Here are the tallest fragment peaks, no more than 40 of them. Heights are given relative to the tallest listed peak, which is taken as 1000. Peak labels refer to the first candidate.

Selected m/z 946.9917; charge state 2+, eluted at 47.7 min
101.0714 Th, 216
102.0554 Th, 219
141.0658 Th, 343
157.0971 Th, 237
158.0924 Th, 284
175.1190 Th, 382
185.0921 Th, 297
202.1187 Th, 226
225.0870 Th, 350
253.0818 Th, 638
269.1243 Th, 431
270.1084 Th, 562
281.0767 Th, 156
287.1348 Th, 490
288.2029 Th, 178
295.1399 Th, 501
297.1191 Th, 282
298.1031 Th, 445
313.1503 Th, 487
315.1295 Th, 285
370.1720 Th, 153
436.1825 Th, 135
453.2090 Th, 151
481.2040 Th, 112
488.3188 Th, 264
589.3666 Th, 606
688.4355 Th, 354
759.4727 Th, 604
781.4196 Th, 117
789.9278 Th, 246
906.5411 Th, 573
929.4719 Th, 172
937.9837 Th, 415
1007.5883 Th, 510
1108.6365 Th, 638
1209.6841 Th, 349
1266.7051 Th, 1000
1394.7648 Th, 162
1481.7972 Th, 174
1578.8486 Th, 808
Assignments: a1 (101.07); internal PS-CO (157.10); y1-NH3 (158.09); y1 (175.12); internal PS (185.09); a2 (287.13); y2 (288.20); internal PSQ-H2O (295.14); b2-H2O (297.12); b2-NH3 (298.10); internal PSQ (313.15); b2 (315.13); internal PSQG (370.17); b4-H2O (481.20); y4 (488.32); y5 (589.37); y6 (688.44); y7 (759.47); y15-NH3(2+) (781.42); y15(2+) (789.93); y8 (906.54); p-H2O(2+) (937.98); y9 (1007.59); y10 (1108.64); y11 (1209.68); y12 (1266.71); y13 (1394.76); y14 (1481.80); y15 (1578.85)
Interpretation: QE[Carbamidomethyl]PSQGTTTFAVTSILR [0.55]; [Carbamidomethyl]-QEPSQGTTTFAVTSILR [0.10]
Neutral mass: 1891.969 Da

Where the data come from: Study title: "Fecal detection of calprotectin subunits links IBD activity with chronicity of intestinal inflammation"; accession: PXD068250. Taxonomy: Homo sapiens. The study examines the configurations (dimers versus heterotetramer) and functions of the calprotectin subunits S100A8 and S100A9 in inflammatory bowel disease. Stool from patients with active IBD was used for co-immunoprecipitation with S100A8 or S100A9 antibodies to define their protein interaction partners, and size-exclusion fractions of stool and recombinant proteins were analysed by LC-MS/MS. Protease for the digest: trypsin. Mass spectrometer Orbitrap Eclipse, fragmentation HCD.